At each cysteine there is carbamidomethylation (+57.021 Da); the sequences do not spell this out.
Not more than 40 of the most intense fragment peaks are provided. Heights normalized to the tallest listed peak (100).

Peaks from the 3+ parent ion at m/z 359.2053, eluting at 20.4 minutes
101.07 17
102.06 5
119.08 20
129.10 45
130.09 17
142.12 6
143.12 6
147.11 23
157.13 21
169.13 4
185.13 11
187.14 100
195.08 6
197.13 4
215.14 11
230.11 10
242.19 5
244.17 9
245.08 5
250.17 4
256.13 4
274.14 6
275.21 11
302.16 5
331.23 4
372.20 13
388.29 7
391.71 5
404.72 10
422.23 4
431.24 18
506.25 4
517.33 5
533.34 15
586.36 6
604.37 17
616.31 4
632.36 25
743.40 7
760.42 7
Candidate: TLTQDELKK
Reliability: secure
Mods: none
Chemical formula: C46H82N12O17
Monoisotopic mass: 1074.5921 Da
Mass error: +1.8 ppm
Intensity explained: 68%
Protein's organism: Marchantia polymorpha
Observed mass: 1074.594 Da
Annotation:
147.11 → y1
275.21 → y2
388.29 → y3
517.33 → y4
632.36 → y5
760.42 → y6
431.24 → y7^2
215.14 → b2
129.10 → y1-18
130.09 → y1-17
250.17 → y4-18^2
743.40 → y6-17
372.20 → y6-17^2
422.23 → y7-18^2
197.13 → b2-18
187.14 → a2
230.11 → int TQ
242.19 → int LK
245.08 → int DE
101.07 → imm Q
102.06 → imm E

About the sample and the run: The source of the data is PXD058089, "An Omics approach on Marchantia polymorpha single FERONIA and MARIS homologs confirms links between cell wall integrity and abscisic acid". Sample organism: Marchantia polymorpha. Experimental condition: run type: fraction series; material: thallus with rhizoids; pooled conditions: Tak-1, Tak-2, Mpfer-1, Mpmri-1; extract: strong cation exchange fractionation; fraction: SCX fraction 5. The digest was prepared with trypsin. The mass spectrometer used was Q Exactive Plus, with HCD as the fragmentation method.